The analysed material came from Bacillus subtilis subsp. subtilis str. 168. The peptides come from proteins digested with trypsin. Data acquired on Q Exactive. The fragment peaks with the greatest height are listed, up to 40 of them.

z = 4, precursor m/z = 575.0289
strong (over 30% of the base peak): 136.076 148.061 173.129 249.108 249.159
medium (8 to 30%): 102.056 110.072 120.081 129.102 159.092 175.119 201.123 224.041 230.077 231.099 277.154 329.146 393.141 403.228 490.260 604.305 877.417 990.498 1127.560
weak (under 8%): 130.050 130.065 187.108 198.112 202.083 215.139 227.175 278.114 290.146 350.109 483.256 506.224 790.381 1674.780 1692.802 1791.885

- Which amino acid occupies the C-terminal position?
  Arginine [R].

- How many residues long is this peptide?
  Residues: 19.

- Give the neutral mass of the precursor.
  Multiplying (m/z − 1.00728) by 4 gives a neutral mass of 2296.086 Da.

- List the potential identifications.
  #1 IYNDVEGIEHHLSWNSIDR (confidence 99%)

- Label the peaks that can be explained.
  102.056 (imm E), 110.072 (imm H), 136.076 (imm Y), 159.092 (imm W), 173.129 (internal-LS-CO), 175.119 (y1+), 201.123 (internal-LS), 202.083 (internal-NS), 230.077 (internal-ND), 249.159 (a2+), 277.154 (b2+), 278.114 (internal-YN), 290.146 (y2+), 329.146 (internal-NDV), 393.141 (internal-YND), 403.228 (y3+), 490.260 (y4+), 506.224 (b4+), 604.305 (y5+), 790.381 (y6+), 877.417 (y7+), 990.498 (y8+), 1127.560 (y9+), 1674.780 (y14-H2O+), 1692.802 (y14+), 1791.885 (y15+)